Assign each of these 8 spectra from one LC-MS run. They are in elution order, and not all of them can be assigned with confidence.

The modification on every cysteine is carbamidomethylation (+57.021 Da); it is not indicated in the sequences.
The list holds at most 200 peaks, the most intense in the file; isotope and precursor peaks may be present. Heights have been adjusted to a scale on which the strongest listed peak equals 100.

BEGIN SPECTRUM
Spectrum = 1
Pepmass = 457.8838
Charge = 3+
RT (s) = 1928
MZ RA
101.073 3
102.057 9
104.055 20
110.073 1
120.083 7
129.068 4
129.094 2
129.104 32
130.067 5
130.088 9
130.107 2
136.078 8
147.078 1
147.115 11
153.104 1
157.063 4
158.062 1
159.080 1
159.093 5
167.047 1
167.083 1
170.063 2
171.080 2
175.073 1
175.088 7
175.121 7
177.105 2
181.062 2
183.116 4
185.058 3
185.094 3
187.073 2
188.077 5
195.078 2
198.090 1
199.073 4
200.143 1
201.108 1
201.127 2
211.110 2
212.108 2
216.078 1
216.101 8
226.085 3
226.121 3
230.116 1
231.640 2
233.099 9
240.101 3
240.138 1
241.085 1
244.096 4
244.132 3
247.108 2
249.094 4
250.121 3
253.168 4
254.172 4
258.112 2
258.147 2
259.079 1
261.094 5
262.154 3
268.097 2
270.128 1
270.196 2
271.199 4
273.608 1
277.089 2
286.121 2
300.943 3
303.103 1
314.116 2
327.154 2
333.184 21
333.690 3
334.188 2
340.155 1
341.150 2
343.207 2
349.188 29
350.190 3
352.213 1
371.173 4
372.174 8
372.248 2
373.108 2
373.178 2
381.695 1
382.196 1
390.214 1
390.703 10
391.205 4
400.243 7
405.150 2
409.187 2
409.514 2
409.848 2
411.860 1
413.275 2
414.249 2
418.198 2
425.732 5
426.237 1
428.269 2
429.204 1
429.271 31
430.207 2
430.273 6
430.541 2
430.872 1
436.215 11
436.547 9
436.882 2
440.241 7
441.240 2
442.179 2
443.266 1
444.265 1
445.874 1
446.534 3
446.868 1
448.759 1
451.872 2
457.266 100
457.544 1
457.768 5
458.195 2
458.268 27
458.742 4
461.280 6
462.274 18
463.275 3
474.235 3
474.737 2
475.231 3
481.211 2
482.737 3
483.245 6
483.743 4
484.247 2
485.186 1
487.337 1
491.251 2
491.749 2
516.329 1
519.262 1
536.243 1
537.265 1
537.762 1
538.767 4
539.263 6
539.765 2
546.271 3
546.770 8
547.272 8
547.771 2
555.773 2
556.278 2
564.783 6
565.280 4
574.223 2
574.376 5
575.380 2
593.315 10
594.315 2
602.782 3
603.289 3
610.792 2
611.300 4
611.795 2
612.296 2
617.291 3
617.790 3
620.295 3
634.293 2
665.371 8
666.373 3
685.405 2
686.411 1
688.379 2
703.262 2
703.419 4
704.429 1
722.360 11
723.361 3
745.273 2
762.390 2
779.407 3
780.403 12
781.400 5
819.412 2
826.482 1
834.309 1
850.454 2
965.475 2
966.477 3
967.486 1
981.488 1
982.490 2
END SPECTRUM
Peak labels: {"175.121": "y1 +R", "262.154": "y2 +S", "349.188": "y3 +S", "462.274": "y4 +L", "231.640": "y4 2+", "593.315": "y5 +M", "722.360": "y6 +E", "850.454": "y7 +K", "425.732": "y7 2+", "483.245": "y8 2+ +D", "564.783": "y9 2+ +Y", "244.096": "b2 +NE", "444.265": "y4-H2O", "555.773": "y9-H2O 2+", "620.295": "y10-H2O 2+", "226.085": "b2-H2O", "216.101": "a2", "373.178": "internal DKE", "536.243": "internal EYDK", "102.057": "Imm-E", "104.055": "Imm-M", "136.078": "Imm-Y", "350.190": "y3 iso1", "426.237": "y7 2+ iso1", "463.275": "y4 iso1", "483.743": "y8 2+ iso1", "484.247": "y8 2+ iso2", "556.278": "y9-H2O 2+ iso1", "565.280": "y9 2+ iso1", "594.315": "y5 iso1", "723.361": "y6 iso1"}
Likeliest peptide: NEYDKEMLSSR
Chance of being right: 99%
Share of listed intensity explained: 21%; Protein: 50S rRNA methyltransferase (CKN69_08565, A0A7Z8CY20)

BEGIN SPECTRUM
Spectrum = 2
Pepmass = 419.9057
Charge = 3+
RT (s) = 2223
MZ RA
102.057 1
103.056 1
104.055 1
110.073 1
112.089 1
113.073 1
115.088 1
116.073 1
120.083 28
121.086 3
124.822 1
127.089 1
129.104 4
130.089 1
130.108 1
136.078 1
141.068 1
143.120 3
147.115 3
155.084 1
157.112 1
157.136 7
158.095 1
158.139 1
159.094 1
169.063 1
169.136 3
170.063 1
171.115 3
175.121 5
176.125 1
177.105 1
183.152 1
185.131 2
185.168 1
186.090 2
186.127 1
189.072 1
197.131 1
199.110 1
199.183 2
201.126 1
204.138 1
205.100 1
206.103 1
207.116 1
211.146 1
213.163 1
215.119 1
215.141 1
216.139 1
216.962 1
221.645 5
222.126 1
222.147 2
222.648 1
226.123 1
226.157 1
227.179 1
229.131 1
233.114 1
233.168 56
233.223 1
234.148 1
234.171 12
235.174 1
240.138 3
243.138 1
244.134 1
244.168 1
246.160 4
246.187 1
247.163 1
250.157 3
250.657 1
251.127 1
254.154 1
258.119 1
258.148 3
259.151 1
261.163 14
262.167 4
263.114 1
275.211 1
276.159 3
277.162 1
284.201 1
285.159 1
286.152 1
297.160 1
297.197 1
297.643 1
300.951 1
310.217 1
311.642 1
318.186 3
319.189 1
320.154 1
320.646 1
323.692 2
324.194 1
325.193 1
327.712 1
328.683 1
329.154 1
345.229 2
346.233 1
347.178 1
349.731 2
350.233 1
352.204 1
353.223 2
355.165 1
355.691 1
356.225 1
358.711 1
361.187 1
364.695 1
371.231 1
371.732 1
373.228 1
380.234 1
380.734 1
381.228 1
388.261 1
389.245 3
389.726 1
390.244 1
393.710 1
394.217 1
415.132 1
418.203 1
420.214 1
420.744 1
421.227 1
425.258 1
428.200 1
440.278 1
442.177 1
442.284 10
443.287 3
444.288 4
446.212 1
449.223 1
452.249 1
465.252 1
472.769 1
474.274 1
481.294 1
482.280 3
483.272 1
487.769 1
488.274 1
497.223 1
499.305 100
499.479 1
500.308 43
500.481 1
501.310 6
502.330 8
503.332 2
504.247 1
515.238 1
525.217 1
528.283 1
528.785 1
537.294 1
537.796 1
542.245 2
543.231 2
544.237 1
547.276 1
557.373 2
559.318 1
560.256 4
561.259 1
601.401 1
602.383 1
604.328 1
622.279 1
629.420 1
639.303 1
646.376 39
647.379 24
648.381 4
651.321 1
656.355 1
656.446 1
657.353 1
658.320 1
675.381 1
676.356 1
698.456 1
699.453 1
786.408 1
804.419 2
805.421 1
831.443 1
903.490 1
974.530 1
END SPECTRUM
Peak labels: {"147.115": "y1 +K", "276.159": "y2 +E", "389.245": "y3 +L", "502.330": "y4 +I", "601.401": "y5 +V", "698.456": "y6 +P", "349.731": "y6 2+", "258.148": "b2 +EK", "446.212": "b4 +GM", "560.256": "b5 +N", "129.104": "y1-H2O", "130.089": "y1-NH3", "371.231": "y3-H2O", "240.138": "b2-H2O", "297.160": "b3-H2O", "428.200": "b4-H2O", "542.245": "b5-H2O", "543.231": "b5-NH3", "639.303": "b6-H2O", "320.154": "b6-H2O 2+", "320.646": "b6-NH3 2+", "102.057": "a1", "104.055": "Imm-M", "130.108": "y1-H2O iso1", "259.151": "b2 iso1", "277.162": "y2 iso1", "350.233": "y6 2+ iso1", "503.332": "y4 iso1", "544.237": "b5-NH3 iso1", "561.259": "b5 iso1", "699.453": "y6 iso1"}
Likeliest peptide: EKGMNPVILEK
Chance of being right: 90%
Share of listed intensity explained: 10%; Protein: Flavocytochrome c (CKN69_03050, A0A5F0MG62)

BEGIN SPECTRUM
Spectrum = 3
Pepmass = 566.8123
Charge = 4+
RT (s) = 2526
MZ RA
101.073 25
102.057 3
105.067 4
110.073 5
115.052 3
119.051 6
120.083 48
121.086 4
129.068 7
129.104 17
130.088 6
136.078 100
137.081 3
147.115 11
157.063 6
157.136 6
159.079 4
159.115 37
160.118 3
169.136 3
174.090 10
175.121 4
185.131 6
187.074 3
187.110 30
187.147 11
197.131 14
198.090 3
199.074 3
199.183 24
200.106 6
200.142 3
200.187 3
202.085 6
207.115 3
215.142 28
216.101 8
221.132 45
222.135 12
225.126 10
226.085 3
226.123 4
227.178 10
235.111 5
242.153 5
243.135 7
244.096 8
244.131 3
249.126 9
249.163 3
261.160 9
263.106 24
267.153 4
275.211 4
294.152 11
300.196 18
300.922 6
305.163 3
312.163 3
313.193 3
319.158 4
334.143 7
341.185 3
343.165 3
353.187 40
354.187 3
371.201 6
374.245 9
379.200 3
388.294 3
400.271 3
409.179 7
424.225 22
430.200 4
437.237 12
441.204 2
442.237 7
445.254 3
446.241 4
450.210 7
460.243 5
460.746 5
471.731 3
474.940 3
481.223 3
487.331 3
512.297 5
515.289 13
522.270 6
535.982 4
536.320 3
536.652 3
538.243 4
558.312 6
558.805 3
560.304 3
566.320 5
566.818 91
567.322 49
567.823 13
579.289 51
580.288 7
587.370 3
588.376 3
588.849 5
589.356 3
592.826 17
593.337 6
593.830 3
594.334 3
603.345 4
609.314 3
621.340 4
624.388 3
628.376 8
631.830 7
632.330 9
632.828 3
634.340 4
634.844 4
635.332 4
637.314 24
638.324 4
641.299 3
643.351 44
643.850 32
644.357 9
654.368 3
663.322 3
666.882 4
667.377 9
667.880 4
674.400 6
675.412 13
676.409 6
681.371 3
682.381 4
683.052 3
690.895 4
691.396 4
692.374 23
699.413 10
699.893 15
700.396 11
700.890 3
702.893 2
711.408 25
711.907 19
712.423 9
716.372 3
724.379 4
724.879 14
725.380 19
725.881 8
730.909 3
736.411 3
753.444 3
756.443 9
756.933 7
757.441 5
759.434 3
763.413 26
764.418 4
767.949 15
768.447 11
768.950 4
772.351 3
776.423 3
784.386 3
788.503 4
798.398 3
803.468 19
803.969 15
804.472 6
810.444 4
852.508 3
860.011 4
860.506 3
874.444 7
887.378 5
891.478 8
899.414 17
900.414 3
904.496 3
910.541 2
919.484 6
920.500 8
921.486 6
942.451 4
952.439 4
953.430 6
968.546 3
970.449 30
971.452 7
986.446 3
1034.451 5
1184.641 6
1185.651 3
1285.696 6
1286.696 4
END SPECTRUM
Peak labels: {"147.115": "y1 +K", "261.160": "y2 +N", "374.245": "y3 +L", "487.331": "y4 +I", "624.388": "y5 +H", "852.508": "y7 +VE", "711.408": "y12 2+", "767.949": "y13 2+ +I", "512.297": "y13 3+", "803.468": "y14 2+ +A", "535.982": "y14 3+", "860.011": "y15 2+ +L", "910.541": "y16 2+ +T", "202.085": "b2 +NS", "129.104": "y1-H2O", "130.088": "y1-NH3", "244.131": "y2-NH3", "736.411": "y6-NH3", "603.345": "y10-NH3 2+", "666.882": "y11-H2O 2+", "667.377": "y11-NH3 2+", "702.893": "y12-NH3 2+", "759.434": "y13-NH3 2+", "641.299": "b6-H2O", "174.090": "a2", "101.073": "Imm-Q", "102.057": "Imm-E", "110.073": "Imm-H", "536.320": "y14 3+ iso1", "536.652": "y14 3+ iso2", "667.880": "y11-NH3 2+ iso1", "711.907": "y12 2+ iso1", "768.447": "y13 2+ iso1", "768.950": "y13 2+ iso2", "803.969": "y14 2+ iso1", "804.472": "y14 2+ iso2", "860.506": "y15 2+ iso1"}
Likeliest peptide: NSQDTLAIAQQNKVEHILNK
Chance of being right: 90%
Share of listed intensity explained: 15%; Protein: Class I SAM-dependent methyltransferase (CKN69_03590, A0A2R7ZTL5)
Looks chimeric with: ELQALGLDM[Oxidation]K/2 at m/z 567.30, with b2 243.135, y2 294.152, y3 409.179, b4 442.237, y4 522.270, y5 579.289, y6 692.374, y7 763.413, y8 891.478

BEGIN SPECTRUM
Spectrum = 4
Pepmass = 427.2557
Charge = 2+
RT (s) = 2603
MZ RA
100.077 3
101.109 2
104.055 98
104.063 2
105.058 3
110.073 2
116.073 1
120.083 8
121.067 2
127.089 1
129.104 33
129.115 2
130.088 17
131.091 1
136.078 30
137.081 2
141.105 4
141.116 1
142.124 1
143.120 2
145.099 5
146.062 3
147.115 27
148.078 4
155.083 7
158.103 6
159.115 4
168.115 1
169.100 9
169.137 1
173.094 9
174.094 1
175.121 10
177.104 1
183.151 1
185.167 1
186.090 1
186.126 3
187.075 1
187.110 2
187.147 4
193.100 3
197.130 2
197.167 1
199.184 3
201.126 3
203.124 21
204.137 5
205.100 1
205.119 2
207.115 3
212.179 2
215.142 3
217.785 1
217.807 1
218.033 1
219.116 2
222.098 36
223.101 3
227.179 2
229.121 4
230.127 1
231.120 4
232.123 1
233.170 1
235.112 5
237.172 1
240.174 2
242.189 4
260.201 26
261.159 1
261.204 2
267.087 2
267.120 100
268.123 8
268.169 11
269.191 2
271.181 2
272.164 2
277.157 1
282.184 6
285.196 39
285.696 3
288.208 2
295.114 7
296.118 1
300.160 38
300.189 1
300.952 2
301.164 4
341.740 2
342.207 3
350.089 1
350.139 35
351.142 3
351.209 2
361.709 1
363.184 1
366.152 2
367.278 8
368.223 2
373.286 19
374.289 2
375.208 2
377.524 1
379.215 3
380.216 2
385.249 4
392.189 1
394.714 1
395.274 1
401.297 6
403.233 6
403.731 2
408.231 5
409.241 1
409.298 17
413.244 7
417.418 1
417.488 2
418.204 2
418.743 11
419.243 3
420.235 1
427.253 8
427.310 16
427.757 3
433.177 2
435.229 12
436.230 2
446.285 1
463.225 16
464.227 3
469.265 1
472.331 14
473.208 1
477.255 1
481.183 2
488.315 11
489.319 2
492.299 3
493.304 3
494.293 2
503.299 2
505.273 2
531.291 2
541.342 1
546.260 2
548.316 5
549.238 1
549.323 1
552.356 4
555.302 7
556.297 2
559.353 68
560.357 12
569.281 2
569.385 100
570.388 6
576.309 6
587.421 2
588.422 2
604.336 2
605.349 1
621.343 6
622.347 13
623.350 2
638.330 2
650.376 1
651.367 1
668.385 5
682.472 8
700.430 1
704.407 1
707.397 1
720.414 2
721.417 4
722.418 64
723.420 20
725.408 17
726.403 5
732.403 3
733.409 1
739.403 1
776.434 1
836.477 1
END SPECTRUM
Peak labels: {"147.115": "y1 +K", "204.137": "y2 +G", "351.209": "y3 +F", "408.231": "y4 +G", "555.302": "y5 +F", "668.385": "y6 +I", "725.408": "y7 +G", "186.126": "b2 +KG", "446.285": "b4 +IF", "503.299": "b5 +G", "650.376": "b6 +F", "707.397": "b7 +G", "129.104": "y1-H2O", "130.088": "y1-NH3", "187.110": "y2-NH3", "651.367": "y6-NH3", "168.115": "b2-H2O", "169.100": "b2-NH3", "282.184": "b3-NH3", "101.109": "a1", "418.743": "p-NH3 2+", "427.253": "p 2+", "120.083": "Imm-F", "131.091": "y1-NH3 iso1", "419.243": "p-NH3 2+ iso1", "427.757": "p 2+ iso1"}
Likeliest peptide: KGIFGFGK
Chance of being right: 45%
Not ruled out: KGLFGFGK (45%)
Looks chimeric with: MYADLIK/2 at m/z 427.23, with y2 260.201, b2 295.114, b3 366.152, y3 373.286, b4 481.183, y4 488.315, y5 559.353, y6 722.418

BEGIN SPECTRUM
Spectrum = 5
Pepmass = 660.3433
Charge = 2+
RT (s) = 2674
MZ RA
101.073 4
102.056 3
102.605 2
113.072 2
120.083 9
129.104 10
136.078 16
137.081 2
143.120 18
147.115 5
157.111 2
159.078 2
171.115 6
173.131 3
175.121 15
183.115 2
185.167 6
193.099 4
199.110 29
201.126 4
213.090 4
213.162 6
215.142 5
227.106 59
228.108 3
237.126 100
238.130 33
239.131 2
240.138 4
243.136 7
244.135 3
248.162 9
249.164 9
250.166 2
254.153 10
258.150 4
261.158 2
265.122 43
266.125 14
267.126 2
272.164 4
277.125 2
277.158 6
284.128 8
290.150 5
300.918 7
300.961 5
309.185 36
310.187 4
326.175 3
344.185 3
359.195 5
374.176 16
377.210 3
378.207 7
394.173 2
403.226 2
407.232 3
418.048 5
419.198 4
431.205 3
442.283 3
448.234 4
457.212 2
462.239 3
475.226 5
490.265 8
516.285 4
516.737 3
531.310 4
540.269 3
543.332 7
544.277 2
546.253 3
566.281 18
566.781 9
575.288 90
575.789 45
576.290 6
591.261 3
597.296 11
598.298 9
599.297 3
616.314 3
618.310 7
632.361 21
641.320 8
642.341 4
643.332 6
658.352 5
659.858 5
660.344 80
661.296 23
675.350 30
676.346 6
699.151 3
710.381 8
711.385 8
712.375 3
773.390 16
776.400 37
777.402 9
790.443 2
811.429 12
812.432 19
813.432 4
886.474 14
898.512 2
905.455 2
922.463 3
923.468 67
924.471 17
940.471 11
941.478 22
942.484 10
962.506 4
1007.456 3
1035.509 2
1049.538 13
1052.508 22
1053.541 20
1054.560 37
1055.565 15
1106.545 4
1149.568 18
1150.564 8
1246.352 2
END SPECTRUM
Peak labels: {"175.121": "y1 +R", "290.150": "y2 +D", "490.265": "y4 +SI", "675.350": "y6 +GQ", "776.400": "y7 +T", "923.468": "y8 +F", "462.239": "y8 2+", "1052.508": "y9 +E", "1149.568": "y10 +P", "575.288": "y10 2+", "171.115": "b2 +GL", "157.111": "y1-H2O", "905.455": "y8-H2O", "566.281": "y10-H2O 2+", "143.120": "a2", "660.344": "p 2+", "374.176": "internal PEF", "475.226": "internal PEFT", "101.073": "Imm-Q", "102.056": "Imm-E", "120.083": "Imm-F", "566.781": "y10-H2O 2+ iso1", "575.789": "y10 2+ iso1", "576.290": "y10 2+ iso2", "777.402": "y7 iso1", "924.471": "y8 iso1", "1150.564": "y10 iso1"}
Likeliest peptide: GLPEFTGQSIDR
Chance of being right: 99%
Share of listed intensity explained: 38%; Protein: Uncharacterized protein (CKN69_01960, A0A2R7ZZM8)
Looks chimeric with: TYLETLGYETK/2 at m/z 659.34, with y1 147.115, y2 248.162, b2 265.122, y3 377.210, b3 378.207, y4 540.269, y5 597.296, y6 710.381, y7 811.429, y8 940.471, b8 941.478

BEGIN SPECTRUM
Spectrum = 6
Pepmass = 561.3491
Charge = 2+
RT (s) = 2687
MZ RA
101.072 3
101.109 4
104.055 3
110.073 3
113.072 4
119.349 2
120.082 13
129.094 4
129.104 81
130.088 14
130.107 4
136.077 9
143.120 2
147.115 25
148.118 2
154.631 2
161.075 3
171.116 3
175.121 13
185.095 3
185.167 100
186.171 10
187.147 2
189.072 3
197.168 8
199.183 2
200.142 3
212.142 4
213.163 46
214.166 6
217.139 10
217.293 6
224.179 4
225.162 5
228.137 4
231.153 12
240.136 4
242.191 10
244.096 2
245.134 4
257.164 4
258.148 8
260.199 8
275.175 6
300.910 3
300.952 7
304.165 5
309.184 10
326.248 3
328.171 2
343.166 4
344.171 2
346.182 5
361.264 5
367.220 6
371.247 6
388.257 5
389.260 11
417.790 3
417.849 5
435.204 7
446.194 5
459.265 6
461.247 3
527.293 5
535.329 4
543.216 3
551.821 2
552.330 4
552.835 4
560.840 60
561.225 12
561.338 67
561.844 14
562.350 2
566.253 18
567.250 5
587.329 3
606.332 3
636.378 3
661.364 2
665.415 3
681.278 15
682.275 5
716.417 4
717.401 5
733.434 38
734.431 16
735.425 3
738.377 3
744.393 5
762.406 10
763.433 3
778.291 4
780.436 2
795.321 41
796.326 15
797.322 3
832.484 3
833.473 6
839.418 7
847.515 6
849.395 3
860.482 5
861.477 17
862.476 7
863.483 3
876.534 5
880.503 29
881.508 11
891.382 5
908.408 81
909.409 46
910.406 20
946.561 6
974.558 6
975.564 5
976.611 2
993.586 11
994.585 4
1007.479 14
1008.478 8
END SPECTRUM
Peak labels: {"147.115": "y1 +K", "275.175": "y2 +Q", "388.257": "y3 +I", "535.329": "y4 +F", "636.378": "y5 +T", "733.434": "y6 +P", "367.220": "y6 2+", "880.503": "y7 +F", "993.586": "y8 +L", "242.191": "b2 +KL", "389.260": "b3 +F", "847.515": "b7", "129.104": "y1-H2O", "130.088": "y1-NH3", "257.164": "y2-H2O", "258.148": "y2-NH3", "224.179": "b2-H2O", "225.162": "b2-NH3", "371.247": "b3-H2O", "716.417": "b6-H2O", "717.401": "b6-NH3", "101.109": "a1", "361.264": "a3", "552.835": "p-NH3 2+", "328.171": "internal FPT-H2O", "346.182": "internal FPT", "459.265": "internal LFPT", "587.329": "internal PTFIQ", "101.072": "Imm-Q", "120.082": "Imm-F", "130.107": "y1-H2O iso1", "148.118": "y1 iso1", "734.431": "y6 iso1", "881.508": "y7 iso1", "994.585": "y8 iso1"}
Likeliest peptide: KLFPTFIQK
Chance of being right: 99%
Share of listed intensity explained: 29%; Protein: Cys-tRNA(Pro)/Cys-tRNA(Cys) deacylase (CKN69_12885, A0A2R8A1S7)

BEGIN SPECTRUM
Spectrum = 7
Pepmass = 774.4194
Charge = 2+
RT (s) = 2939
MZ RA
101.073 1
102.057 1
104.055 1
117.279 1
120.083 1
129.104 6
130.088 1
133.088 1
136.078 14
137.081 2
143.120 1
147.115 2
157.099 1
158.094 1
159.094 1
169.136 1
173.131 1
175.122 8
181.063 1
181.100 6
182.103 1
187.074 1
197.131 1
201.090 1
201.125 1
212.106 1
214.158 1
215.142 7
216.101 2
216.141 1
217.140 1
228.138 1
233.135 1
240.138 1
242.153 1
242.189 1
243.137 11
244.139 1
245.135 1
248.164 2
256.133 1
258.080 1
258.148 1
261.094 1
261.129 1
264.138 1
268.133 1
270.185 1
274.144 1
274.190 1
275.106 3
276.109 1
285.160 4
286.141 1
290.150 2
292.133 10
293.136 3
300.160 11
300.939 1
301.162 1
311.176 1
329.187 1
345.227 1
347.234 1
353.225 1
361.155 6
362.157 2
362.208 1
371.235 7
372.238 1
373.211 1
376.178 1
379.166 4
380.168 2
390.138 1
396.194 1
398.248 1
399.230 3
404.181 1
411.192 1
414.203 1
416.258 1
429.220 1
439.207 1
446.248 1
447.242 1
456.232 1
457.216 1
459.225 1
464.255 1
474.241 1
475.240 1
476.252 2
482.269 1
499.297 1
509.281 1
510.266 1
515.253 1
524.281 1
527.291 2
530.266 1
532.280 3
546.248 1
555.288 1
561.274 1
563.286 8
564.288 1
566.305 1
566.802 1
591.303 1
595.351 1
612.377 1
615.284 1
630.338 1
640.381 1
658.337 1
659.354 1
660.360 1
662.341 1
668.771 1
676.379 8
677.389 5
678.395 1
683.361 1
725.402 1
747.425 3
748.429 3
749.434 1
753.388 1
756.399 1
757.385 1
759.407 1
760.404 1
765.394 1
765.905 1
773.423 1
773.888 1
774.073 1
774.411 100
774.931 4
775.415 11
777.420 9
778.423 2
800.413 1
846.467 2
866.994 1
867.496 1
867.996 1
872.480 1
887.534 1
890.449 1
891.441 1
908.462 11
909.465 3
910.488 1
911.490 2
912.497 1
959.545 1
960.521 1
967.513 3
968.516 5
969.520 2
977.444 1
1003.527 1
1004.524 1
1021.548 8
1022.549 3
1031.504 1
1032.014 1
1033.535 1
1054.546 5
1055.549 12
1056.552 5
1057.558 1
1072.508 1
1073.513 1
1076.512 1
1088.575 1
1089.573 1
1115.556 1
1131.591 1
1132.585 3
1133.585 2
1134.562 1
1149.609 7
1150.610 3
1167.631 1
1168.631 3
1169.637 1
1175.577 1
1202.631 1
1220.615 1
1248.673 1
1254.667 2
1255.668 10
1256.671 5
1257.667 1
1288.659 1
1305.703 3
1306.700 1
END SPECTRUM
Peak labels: {"147.115": "y1 +K", "248.164": "y2 +T", "362.208": "y3 +N", "476.252": "y4 +N", "563.286": "y5 +S", "777.420": "y7 +TI", "908.462": "y8 +M", "1021.548": "y9 +L", "1149.609": "y10 +Q", "1248.673": "y11 +V", "1305.703": "y12 +G", "243.137": "b2 +LE", "300.160": "b3 +G", "399.230": "b4 +V", "527.291": "b5 +Q", "640.381": "b6 +L", "129.104": "y1-H2O", "130.088": "y1-NH3", "459.225": "y4-NH3", "759.407": "y7-H2O", "890.449": "y8-H2O", "891.441": "y8-NH3", "1004.524": "y9-NH3", "1131.591": "y10-H2O", "1132.585": "y10-NH3", "566.305": "y10-H2O 2+", "509.281": "b5-H2O", "510.266": "b5-NH3", "1055.549": "b10-NH3", "215.142": "a2", "371.235": "a4", "499.297": "a5", "612.377": "a6", "765.905": "p-NH3 2+", "157.099": "internal GV", "173.131": "internal IS-CO", "187.074": "internal EG", "201.125": "internal IS", "214.158": "internal QL-CO", "216.101": "internal NT", "217.140": "internal LM-CO", "228.138": "internal VQ", "242.153": "internal QL", "245.135": "internal LM", "268.133": "internal EGV-H2O", "285.160": "internal GVQ", "286.141": "internal EGV", "398.248": "internal GVQL", "414.203": "internal EGVQ", "101.073": "Imm-Q", "102.057": "Imm-E", "104.055": "Imm-M", "244.139": "b2 iso1", "301.162": "b3 iso1", "372.238": "a4 iso1", "564.288": "y5 iso1", "566.802": "y10-H2O 2+ iso1", "778.423": "y7 iso1", "909.465": "y8 iso1", "1022.549": "y9 iso1", "1056.552": "b10-NH3 iso1", "1057.558": "b10-NH3 iso2", "1133.585": "y10-NH3 iso1", "1150.610": "y10 iso1", "1306.700": "y12 iso1"}
Likeliest peptide: LEGVQLMTISNNTK
Chance of being right: 99%
Share of listed intensity explained: 35%
Looks chimeric with: YQSISGYAPSFAVR/2 at m/z 773.40, with y1 175.122, y2 274.190, b2 292.133, y3 345.227, b3 379.166, y7 747.425, y8 910.488, y9 967.513, y10 1054.546, y11 1167.631, y12 1254.667

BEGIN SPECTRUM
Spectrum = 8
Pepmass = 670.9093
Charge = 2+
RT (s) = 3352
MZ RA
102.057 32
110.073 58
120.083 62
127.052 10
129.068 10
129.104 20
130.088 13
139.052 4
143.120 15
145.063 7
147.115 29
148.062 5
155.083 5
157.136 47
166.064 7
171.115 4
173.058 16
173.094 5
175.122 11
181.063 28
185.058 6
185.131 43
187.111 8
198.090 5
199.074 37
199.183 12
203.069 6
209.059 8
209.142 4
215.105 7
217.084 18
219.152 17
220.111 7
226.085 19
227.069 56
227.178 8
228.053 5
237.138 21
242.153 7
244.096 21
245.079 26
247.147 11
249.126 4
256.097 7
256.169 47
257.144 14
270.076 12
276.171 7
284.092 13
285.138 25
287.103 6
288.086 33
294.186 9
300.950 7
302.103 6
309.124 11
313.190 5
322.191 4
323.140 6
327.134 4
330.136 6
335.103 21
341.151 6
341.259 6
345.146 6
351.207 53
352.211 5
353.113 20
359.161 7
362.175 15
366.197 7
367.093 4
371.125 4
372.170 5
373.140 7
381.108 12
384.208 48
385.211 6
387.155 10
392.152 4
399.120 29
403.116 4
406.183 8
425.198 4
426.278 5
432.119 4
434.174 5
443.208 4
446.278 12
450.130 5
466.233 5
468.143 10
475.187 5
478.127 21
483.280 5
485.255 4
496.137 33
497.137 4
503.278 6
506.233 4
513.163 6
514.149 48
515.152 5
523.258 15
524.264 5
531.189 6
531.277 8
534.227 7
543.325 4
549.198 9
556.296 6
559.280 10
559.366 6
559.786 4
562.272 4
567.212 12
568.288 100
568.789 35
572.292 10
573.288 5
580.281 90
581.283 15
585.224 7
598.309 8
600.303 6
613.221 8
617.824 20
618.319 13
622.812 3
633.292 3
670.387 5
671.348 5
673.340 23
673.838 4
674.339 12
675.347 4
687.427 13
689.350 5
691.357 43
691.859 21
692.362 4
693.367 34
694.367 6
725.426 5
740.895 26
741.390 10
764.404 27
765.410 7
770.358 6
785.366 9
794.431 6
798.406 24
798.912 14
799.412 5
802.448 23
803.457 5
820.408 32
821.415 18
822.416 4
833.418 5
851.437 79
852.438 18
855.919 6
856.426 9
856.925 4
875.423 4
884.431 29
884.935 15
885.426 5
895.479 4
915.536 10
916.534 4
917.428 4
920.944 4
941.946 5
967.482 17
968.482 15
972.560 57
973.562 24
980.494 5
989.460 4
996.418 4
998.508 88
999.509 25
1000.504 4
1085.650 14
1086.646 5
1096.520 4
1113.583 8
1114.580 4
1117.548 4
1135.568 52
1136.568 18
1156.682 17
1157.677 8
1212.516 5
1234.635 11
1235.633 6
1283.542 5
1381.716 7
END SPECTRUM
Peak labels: {"175.122": "y1 +R", "276.171": "y2 +T", "446.278": "y4 +GI", "559.366": "y5 +L", "687.427": "y6 +Q", "802.448": "y7 +D", "915.536": "y8 +L", "972.560": "y9 +G", "1085.650": "y10 +I", "543.325": "y10 2+", "1156.682": "y11 +A", "185.131": "b2 +AI", "256.169": "b3 +A", "426.278": "b5 +IG", "157.136": "a2", "803.457": "y7 iso1", "916.534": "y8 iso1", "973.562": "y9 iso1", "1086.646": "y10 iso1", "1157.677": "y11 iso1"}
Likeliest peptide: AIAIGLDQLGITR
Chance of being right: 90%
Share of listed intensity explained: 13%; Protein: RNA-binding protein KhpB (khpB, A0A7Z8CZI5)
Looks chimeric with: ENGDDVFVHFSAIGGDGFK/3 at m/z 670.99, with y1 147.115, b2 244.096, y2 294.186, y3 351.207, y4 466.233, y5 523.258, y6 580.281, y7 693.367, y8 764.404, y9 851.437, y10 998.508, y11 1135.568, y12 1234.635, y13 1381.716

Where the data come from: The digestion used trypsin. Fragmentation: HCD; instrument: Q Exactive HF-X.